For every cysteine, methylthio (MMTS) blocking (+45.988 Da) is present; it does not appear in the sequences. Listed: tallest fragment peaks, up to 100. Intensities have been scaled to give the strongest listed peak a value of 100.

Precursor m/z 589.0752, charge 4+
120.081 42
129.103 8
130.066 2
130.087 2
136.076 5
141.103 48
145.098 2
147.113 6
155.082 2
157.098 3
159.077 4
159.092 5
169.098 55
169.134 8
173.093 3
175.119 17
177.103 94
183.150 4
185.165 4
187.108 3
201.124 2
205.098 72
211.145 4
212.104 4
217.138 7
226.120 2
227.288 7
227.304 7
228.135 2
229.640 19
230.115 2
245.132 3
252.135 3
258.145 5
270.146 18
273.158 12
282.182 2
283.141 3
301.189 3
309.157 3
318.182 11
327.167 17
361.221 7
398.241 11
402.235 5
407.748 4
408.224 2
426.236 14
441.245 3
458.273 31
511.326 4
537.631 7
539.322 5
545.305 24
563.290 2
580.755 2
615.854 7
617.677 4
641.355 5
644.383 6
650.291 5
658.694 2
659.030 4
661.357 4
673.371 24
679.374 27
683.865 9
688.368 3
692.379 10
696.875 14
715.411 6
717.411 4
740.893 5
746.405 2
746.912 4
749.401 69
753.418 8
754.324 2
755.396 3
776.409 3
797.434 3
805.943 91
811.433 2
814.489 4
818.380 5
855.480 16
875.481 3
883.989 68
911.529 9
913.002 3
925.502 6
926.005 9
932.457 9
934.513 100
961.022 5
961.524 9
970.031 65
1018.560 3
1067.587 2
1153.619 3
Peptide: GFLPATGVLNH[Oxidation]YRPVAVSPSVR (fairly confident)
Modifications: oxidation on H11
Formula: C107H169N31O29
Monoisotopic mass: 2352.2702 Da
Precursor mass error: +0.6 ppm
Cleavages seen: 17 of 21
Observed mass: 2352.272 Da
Ions assigned: F immonium (120.081), internal-GV-CO (129.103), Y immonium (136.076), internal-PA-CO (141.103), internal-AT-CO (145.098), internal-AT-H2O (155.082), internal-GV (157.098), internal-TG (159.077), internal-PA (169.098), internal-AT (173.093), y1 (175.119), a2 (177.103), internal-LP-CO (183.150), internal-VS (187.108), b2 (205.098), internal-LP (211.145), internal-ATG-H2O (212.104), internal-LN (228.135), y4++ (229.640), internal-ATG (230.115), internal-PAT-H2O (252.135), internal-TGV (258.145), internal-PAT (270.146), y5++ (273.158), internal-LPA (282.182), b3 (318.182), internal-PATG (327.167), y3 (361.221), y8++ (407.748), internal-PATGV (426.236), y4-NH3 (441.245), y4 (458.273), y14+++ (537.631), internal-PATGVL (539.322), y5 (545.305), y11++ (615.854), y19+++ (679.374), y12-NH3++ (683.865), y12++ (692.379), y7 (715.411), y13-NH3++ (740.893), y13++ (749.401), y14-NH3++ (797.434), y14++ (805.943), b15-NH3++ (811.433), y15++ (855.480), y16-NH3++ (875.481), y16++ (883.989), y9 (911.529), y17-H2O++ (925.502), y17-NH3++ (926.005), y17++ (934.513), y18-H2O++ (961.022), y18-NH3++ (961.524), y18++ (970.031), y19++ (1018.560)

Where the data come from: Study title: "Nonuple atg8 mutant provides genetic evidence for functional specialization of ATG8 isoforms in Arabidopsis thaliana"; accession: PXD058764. Organism: Arabidopsis thaliana. Recorded for this sample: strain: Col-0; material: seedlings, 7-day-old; extract: streptavidin pull-down of biotinylated proteins, on-bead trypsin digest. Digest: trypsin. Instrument: Orbitrap Exploris 480 (fragmentation by HCD).